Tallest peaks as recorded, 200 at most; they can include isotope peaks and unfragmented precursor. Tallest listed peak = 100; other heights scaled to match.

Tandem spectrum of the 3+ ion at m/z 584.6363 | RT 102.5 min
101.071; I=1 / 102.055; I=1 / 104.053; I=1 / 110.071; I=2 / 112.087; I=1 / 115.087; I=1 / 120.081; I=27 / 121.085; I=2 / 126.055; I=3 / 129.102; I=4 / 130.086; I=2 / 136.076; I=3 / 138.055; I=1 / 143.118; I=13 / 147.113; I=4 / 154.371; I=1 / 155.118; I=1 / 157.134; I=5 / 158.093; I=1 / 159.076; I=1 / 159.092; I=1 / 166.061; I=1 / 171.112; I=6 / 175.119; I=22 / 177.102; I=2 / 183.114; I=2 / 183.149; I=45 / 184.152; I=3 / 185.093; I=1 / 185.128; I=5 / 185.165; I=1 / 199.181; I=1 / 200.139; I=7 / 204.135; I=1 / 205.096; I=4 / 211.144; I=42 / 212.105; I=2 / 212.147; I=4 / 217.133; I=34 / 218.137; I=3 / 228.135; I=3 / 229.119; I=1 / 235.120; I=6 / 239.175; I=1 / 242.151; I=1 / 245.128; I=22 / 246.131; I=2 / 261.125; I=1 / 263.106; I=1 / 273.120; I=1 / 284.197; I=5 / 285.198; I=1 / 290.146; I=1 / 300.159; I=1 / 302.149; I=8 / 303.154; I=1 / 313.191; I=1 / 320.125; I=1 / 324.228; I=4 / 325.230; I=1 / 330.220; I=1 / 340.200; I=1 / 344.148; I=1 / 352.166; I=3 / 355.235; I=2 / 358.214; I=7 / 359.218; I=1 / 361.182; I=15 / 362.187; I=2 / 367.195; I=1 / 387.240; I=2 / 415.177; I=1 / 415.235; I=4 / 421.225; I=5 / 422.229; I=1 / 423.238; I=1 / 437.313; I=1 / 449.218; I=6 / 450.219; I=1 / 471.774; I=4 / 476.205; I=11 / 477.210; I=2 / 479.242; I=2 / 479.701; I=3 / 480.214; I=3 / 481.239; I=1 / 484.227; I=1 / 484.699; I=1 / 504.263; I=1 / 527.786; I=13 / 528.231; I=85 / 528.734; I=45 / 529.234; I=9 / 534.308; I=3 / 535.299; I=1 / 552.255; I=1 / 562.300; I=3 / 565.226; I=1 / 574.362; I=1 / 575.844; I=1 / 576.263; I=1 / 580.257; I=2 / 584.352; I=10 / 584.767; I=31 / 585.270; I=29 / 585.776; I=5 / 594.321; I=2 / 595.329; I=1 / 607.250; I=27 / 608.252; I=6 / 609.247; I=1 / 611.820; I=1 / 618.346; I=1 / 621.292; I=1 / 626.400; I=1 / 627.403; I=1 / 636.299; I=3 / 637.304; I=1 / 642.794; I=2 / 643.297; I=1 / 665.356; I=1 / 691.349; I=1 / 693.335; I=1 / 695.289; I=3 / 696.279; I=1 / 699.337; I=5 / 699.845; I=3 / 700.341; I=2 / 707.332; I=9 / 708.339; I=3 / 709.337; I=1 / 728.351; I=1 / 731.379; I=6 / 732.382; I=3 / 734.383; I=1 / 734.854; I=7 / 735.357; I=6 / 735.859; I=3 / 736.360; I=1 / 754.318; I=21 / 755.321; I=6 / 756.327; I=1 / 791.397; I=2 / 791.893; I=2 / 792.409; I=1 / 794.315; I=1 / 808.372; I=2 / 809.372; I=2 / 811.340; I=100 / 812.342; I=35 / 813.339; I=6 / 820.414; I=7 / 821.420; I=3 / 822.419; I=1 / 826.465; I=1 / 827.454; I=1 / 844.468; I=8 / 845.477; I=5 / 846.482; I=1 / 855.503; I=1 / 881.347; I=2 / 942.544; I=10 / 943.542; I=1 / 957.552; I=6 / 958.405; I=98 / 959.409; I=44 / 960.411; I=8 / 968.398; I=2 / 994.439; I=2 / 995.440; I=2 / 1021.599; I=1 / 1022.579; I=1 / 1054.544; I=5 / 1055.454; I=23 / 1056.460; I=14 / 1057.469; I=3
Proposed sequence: GLIALDDPHLAC[Carbamidomethyl]GMLR
Match probability: 0.90
Could also be: -
Molecular formula: C75H126N22O22S2; Mass error: +0.7 ppm; Observed mass: 1750.887 Da; Stretches of unproven order: G1-L2, D6-P8, C12-L15
Marked peaks: y1 (175.119), y5 (636.299), y6 (707.332), y7 (820.414), y8++ (479.242), y11++ (642.794), y12++ (699.337), y13++ (734.854), y14++ (791.397), b2 (171.112), b3 (284.197), b4 (355.235), y1-NH3 (158.093), a2 (143.118), immonium M (104.053), immonium H (110.071), immonium R-NH3 (112.087), b3 13C (285.198), y5 13C (637.304), y11++ 13C (643.297), y12++ 13C (699.845), y12++ 13C2 (700.341), y6 13C (708.339), y6 13C2 (709.337), y13++ 13C (735.357), y13++ 13C2 (735.859), y13++ 13C3 (736.360), y14++ 13C (791.893), y7 13C (821.420), y7 13C2 (822.419)
Probable co-eluting peptide: LPFGFMDADR, 2+, precursor 584.77. Ions: b2 (211.144), y2 (290.146), b3 (358.214), y3 (361.182), b4 (415.235), b5 (562.300), y5 (607.250), y6 (754.318), b7 (808.372), y7 (811.340), y8 (958.405), b9 (994.439), y9 (1055.454)

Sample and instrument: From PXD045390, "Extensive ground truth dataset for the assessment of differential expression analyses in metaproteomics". Peptides were produced with trypsin as the protease. Instrument and fragmentation method: Orbitrap Exploris 480, HCD.